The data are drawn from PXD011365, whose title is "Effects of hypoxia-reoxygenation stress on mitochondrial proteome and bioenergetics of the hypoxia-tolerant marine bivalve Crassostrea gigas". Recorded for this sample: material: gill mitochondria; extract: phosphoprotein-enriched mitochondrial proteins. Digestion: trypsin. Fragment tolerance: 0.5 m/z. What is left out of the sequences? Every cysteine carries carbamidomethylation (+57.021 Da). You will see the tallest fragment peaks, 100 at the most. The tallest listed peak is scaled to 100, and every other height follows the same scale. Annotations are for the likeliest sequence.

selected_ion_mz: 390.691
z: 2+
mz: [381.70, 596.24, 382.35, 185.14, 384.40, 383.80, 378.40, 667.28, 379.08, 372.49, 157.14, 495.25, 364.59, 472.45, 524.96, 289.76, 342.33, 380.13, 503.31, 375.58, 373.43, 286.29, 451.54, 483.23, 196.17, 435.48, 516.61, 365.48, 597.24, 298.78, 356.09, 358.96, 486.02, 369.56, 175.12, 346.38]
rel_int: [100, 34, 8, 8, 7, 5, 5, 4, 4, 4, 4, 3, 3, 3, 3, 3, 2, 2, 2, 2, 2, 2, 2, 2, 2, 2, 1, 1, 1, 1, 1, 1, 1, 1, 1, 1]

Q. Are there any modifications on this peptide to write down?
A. No modifications to list.

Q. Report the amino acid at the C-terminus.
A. Lysine (K).

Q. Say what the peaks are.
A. y4 (495.25) | y5 (596.24) | y6 (667.28) | b2 (185.14) | a2 (157.14) | parent-H2O²⁺ (381.70) | y5+i (597.24)

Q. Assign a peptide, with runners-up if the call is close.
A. IATGMCK, probability 85%; another sequence or form, probability 15%

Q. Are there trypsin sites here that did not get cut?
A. Zero missed sites.

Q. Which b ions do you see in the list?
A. b2.

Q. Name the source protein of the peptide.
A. Enoyl-CoA hydratase, mitochondrial (A0A8W8ICD2), residues 241 to 247.

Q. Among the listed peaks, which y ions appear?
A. y4, y5 and y6.